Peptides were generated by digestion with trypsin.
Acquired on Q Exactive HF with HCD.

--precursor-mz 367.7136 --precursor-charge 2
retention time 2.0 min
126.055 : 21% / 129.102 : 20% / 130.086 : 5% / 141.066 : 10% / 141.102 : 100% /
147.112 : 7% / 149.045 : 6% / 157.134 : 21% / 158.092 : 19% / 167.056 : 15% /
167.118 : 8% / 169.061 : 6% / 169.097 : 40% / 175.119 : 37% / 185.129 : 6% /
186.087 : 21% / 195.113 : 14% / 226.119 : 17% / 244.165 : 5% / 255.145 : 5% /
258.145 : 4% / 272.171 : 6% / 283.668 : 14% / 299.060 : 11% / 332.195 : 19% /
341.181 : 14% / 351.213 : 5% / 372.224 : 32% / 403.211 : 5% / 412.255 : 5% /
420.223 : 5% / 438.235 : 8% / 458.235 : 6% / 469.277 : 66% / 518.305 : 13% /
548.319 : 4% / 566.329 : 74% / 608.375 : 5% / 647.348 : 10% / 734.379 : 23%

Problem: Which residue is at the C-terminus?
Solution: Lysine (K)

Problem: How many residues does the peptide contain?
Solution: The peptide is 7 residues long.

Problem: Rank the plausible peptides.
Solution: APPPPQK
Reliability: 0.98

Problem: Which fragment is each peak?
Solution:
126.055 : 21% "n/a" / 129.102 : 20% "y1-18" / 130.086 : 5% "y1-17" / 141.066 : 10% "n/a" / 141.102 : 100% "a2" /
147.112 : 7% "y1" / 149.045 : 6% "n/a" / 157.134 : 21% "n/a" / 158.092 : 19% "n/a" / 167.056 : 15% "n/a" /
167.118 : 8% "internal PP-28" / 169.061 : 6% "n/a" / 169.097 : 40% "b2" / 175.119 : 37% "n/a" / 185.129 : 6% "n/a" /
186.087 : 21% "n/a" / 195.113 : 14% "internal PP" / 226.119 : 17% "internal PQ" / 244.165 : 5% "n/a" / 255.145 : 5% "n/a" /
258.145 : 4% "y2-17" / 272.171 : 6% "n/a" / 283.668 : 14% "y5^2+" / 299.060 : 11% "n/a" / 332.195 : 19% "y6^2+" /
341.181 : 14% "n/a" / 351.213 : 5% "n/a" / 372.224 : 32% "y3" / 403.211 : 5% "n/a" / 412.255 : 5% "n/a" /
420.223 : 5% "internal PPPQ" / 438.235 : 8% "n/a" / 458.235 : 6% "n/a" / 469.277 : 66% "y4" / 518.305 : 13% "n/a" /
548.319 : 4% "n/a" / 566.329 : 74% "y5" / 608.375 : 5% "n/a" / 647.348 : 10% "n/a" / 734.379 : 23% "n/a"